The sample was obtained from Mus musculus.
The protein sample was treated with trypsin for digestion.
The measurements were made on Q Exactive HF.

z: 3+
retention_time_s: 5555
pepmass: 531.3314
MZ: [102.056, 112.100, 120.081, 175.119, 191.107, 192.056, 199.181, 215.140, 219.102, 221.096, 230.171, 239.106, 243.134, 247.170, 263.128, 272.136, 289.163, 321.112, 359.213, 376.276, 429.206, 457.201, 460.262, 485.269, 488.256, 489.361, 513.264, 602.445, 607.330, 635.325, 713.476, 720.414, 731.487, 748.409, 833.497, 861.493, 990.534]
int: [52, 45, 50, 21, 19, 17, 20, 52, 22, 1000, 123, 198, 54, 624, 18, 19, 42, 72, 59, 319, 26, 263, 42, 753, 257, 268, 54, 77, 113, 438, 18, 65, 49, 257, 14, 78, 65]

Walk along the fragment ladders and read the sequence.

Precursor m/z 531.3314, charge 3+, neutral mass 1590.972 Da.

Stepping through the y ions from the C-terminus, beginning from water plus a proton (19.018):
y1 376.276: +357.258 = K(+229.16)
y2 489.361: +113.085 = L/I
y3 602.445: +113.084 = L/I
y4 731.487: +129.042 = E
Step from the final y ion to the whole peptide (MH+): 860.49 = an open gap

Here is the b series, read from the N-terminus and starting from a proton (1.007):
b1 359.213: +358.206 = E with the terminal +229.16
b2 488.256: +129.043 = E
b3 635.325: +147.069 = F
b4 748.409: +113.084 = L/I
b5 861.493: +113.084 = L/I
b6 990.534: +129.041 = E
What remains between the final b ion and the whole peptide (MH+, less water)? 583.44 = an open gap

The matched sequence, [TMT6plex]-EEFILEILK[TMT6plex], has a theoretical mass of 1590.964 Da. Telling L from I takes more than these masses.

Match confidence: 0.99
What each peak is: 376.276 -> y1; 489.361 -> y2; 602.445 -> y3; 731.487 -> y4; 359.213 -> b1; 488.256 -> b2; 635.325 -> b3; 748.409 -> b4; 861.493 -> b5; 990.534 -> b6; 713.476 -> y4-H2O; 460.262 -> a2; 607.330 -> a3; 720.414 -> a4; 833.497 -> a5; 102.056 -> immonium E; 120.081 -> immonium F; 230.171 -> intact tag